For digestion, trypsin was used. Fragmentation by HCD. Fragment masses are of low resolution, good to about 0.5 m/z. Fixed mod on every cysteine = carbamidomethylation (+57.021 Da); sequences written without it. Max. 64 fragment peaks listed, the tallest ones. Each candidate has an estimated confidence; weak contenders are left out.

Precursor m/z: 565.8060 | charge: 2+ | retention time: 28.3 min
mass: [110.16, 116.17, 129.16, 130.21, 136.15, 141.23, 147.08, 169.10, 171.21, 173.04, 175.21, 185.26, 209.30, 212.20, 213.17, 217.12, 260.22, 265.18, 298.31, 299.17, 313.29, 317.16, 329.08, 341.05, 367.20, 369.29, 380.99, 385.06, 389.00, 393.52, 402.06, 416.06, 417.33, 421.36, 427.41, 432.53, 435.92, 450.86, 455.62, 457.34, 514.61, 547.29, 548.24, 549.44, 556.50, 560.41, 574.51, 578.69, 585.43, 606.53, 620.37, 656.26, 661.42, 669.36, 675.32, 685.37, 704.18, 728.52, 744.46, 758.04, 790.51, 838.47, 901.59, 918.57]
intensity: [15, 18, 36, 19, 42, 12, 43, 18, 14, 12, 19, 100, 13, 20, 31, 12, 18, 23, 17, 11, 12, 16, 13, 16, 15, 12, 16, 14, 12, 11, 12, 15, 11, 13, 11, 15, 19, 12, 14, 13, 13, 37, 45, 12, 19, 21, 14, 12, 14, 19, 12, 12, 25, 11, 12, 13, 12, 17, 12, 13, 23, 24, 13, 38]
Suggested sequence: VIQETGADAVK, high, 99%
Precursor error: -0.4 ppm | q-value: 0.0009
Fragment annotation: 147.08: y1; 317.16: y3; 560.41: y6; 661.42: y7; 790.51: y8; 918.57: y9; 213.17: b2; 129.16: y1-H2O; 185.26: a2; 313.29: a3